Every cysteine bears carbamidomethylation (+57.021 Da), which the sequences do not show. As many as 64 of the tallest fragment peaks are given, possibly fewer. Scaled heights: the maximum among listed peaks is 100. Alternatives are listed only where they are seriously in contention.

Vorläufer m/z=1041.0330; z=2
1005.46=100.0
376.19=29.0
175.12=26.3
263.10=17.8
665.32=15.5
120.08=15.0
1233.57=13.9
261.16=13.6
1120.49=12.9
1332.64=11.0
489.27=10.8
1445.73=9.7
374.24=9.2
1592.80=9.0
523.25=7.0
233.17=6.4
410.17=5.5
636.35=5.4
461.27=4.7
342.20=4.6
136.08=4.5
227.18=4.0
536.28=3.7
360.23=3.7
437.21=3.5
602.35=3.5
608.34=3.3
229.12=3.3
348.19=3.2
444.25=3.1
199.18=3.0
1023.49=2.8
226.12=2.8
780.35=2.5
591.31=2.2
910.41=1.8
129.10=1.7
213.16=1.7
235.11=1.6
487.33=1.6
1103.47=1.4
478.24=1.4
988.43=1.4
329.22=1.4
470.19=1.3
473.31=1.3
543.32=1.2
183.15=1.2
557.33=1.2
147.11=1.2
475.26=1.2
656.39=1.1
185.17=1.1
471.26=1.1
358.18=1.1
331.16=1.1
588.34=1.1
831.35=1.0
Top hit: FDLIFLVLDPQDEVFDR [very high, 99%]
Mods: none | Elemental formula: C98H145N21O29 | Mass error: -0.1 ppm | Cleavages seen: 13 of 16 | Neutral mass: 2080.051 Da | Residues whose order the peaks leave open: F1-D2, P10-Q11, F15-D16
Ions assigned: 1005.46 = y8, 376.19 = b3, 175.12 = y1, 263.10 = b2, 665.32 = y5, 120.08 = immonium F, 1233.57 = y10, 261.16 = IF internal, 1120.49 = y9, 1332.64 = y11, 489.27 = b4, 1445.73 = y12, 374.24 = LIF internal, 1592.80 = y13, 233.17 = IF-CO internal, 636.35 = b5, 461.27 = a4, 342.20 = DLI internal, 227.18 = LI internal, 536.28 = y4, 360.23 = FLV internal, 437.21 = y3, 608.34 = a5, 229.12 = DL internal, 348.19 = a3, 199.18 = LI-CO internal, 226.12 = PQ internal, 780.35 = y6, 213.16 = LV internal, 235.11 = a2, 487.33 = LIFL internal, 988.43 = y8-NH3, 470.19 = PQDE internal, 473.31 = IFLV internal, 185.17 = LV-CO internal, 471.26 = b4-H2O, 358.18 = b3-H2O

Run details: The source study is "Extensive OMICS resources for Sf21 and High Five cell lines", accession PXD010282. Organisms in this study: Spodoptera frugiperda and Trichoplusia ni. Experimental condition: strain: Sf21; material: cells; extract: tryptic peptides, high pH reversed-phase prefractionated; method: MaxQuant Andromeda peak list, HCD FTMS. The digesting enzyme was trypsin. Charge deconvolution was applied to those fragments whose charge was readable.